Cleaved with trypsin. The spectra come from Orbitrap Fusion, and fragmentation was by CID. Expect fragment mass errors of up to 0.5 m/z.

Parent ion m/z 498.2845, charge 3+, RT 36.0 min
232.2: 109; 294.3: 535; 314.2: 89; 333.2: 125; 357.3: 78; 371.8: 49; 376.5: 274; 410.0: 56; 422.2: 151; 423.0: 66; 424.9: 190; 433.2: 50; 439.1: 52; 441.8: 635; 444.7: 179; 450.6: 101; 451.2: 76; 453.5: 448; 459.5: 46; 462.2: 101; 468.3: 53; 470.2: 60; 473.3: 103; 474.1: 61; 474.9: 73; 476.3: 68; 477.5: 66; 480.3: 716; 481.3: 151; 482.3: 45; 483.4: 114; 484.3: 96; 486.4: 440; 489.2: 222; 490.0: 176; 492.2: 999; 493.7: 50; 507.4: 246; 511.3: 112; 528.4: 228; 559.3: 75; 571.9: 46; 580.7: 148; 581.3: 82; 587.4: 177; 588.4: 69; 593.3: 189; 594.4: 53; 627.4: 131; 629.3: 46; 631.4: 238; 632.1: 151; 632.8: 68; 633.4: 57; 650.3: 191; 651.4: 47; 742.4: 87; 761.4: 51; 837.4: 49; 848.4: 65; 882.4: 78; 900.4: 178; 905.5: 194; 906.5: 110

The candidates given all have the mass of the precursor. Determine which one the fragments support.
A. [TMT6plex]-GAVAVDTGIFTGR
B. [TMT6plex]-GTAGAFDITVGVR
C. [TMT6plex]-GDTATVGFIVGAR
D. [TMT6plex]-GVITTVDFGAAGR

A - [TMT6plex]-GAVAVDTGIFTGR.

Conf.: very strong, 99%
Ions assigned:
mz,ion
232.2,y2
333.2,y3
480.3,y4
593.3,y5
650.3,y6
376.5,y7++
483.4,y9++
528.4,b4
627.4,b5
742.4,b6
371.8,b6++
422.2,b7++
900.4,b8
450.6,b8++
507.4,b9++
580.7,b10++
631.4,b11++
462.2,y4-H2O
848.4,y8-H2O
882.4,b8-H2O
441.8,b8-H2O++
492.2,p-H2O+++
481.3,y4 isotope
594.4,y5 isotope
651.4,y6 isotope